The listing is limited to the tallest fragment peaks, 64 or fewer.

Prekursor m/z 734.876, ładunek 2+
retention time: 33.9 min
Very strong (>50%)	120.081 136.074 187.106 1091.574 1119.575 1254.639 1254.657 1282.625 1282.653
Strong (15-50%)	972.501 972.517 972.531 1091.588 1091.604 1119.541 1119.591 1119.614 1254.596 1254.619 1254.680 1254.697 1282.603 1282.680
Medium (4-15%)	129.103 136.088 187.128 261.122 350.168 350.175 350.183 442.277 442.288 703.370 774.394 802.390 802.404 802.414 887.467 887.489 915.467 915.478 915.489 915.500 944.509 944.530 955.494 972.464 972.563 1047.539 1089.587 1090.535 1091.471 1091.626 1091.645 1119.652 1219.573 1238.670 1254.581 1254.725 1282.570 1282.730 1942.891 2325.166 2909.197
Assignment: ATLRCWALGFYPA - 0.99
PTMs: none | Explained intensity: 39% | Bonds covered: 6 of 12 | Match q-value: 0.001 | Stretches of unproven order: A1-R4, C5-A7, P12-A13
Peak labels:
187.11: y2+
350.17: y3+
442.28: b4+
802.40: b7+
915.49: b8+
972.50: b9+
1119.58: b10+
1282.65: b11+
955.49: b9-NH3+
887.49: a8+
944.51: a9+
1091.57: a10+
1254.64: a11+
120.08: immonium F
136.07: immonium Y

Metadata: Source species: Homo sapiens. No digest: the peptides were measured without adding a protease. Measured on TripleTOF 5600.